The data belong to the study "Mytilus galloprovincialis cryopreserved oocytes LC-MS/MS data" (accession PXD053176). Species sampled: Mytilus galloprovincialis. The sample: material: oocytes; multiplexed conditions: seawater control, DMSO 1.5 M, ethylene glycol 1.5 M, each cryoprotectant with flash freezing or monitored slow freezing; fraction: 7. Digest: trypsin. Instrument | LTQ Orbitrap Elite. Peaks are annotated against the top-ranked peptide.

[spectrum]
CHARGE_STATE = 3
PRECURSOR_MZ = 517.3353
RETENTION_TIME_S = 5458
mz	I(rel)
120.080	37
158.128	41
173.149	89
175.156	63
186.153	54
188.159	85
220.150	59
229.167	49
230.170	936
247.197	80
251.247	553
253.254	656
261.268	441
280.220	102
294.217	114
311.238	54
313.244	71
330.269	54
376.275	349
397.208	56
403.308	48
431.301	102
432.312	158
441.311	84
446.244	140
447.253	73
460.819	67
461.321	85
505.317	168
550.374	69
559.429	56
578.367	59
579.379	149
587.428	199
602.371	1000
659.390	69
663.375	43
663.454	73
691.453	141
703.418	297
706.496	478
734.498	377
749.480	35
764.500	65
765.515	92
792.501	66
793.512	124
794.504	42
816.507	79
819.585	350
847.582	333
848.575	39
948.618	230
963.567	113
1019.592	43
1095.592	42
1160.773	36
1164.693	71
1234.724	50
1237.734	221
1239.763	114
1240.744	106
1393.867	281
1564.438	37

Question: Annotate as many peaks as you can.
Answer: 120.080 F immonium; 230.170 cleaved tag; 294.217 b1^2; 376.275 y1; 505.317 y2; 559.429 a1; 587.428 b1; 602.371 y3; 703.418 y4; 706.496 a2; 734.498 b2; 816.507 y5; 819.585 a3; 847.582 b3; 948.618 b4; 963.567 y6

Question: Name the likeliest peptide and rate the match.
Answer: (tmt)-K(tmt)FLTPEK(tmt)
ID confidence: 0.99

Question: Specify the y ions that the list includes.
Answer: y1, y2, y3, y4, y5 and y6.